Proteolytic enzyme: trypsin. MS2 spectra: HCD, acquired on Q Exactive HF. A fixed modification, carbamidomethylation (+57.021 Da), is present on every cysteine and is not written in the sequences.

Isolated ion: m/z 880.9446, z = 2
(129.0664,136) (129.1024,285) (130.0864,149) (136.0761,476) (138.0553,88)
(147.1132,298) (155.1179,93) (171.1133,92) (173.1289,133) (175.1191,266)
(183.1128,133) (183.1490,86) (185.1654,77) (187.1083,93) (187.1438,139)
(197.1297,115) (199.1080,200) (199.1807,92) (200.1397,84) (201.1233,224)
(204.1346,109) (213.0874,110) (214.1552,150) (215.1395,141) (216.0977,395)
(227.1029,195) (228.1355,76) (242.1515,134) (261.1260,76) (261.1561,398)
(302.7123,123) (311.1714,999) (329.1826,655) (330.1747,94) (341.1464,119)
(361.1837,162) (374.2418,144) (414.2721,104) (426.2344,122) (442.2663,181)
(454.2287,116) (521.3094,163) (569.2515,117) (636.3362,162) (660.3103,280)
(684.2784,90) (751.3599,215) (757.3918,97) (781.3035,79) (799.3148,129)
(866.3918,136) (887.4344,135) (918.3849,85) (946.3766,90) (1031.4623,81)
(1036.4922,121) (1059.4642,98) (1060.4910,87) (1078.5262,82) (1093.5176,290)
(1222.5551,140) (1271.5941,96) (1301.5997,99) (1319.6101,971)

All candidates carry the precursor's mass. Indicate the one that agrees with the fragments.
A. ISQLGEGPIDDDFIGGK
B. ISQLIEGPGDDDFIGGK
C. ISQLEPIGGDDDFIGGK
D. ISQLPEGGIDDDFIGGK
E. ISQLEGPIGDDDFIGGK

The answer is ISQLPEGGIDDDFIGGK, option D.

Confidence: firm, 99%
Identified fragments: 311.1714 -> b3-H2O, 1319.6101 -> y13, 329.1826 -> b3, 261.1561 -> y3, 216.0977 -> int(SQ), 147.1132 -> y1, 1093.5176 -> y11, 129.1024 -> y1-H2O, 660.3103 -> y13(2+), 201.1233 -> b2, 751.3599 -> y7, 199.1080 -> int(PE-CO), 227.1029 -> int(PE), 442.2663 -> b4, 521.3094 -> y5, 636.3362 -> y6, 214.1552 -> int(QL-CO), 130.0864 -> y1-NH3, 374.2418 -> y4, 1222.5551 -> y12, 866.3918 -> y8, 242.1515 -> int(QL), 173.1289 -> a2, 183.1128 -> b2-H2O, 426.2344 -> int(SQLP), 1036.4922 -> y10, 341.1464 -> int(PEGG), 454.2287 -> int(PEGGI), 204.1346 -> y2, 414.2721 -> a4, 1301.5997 -> y13-H2O, 187.1083 -> y2-NH3, 171.1133 -> int(GI), 228.1355 -> int(GGI)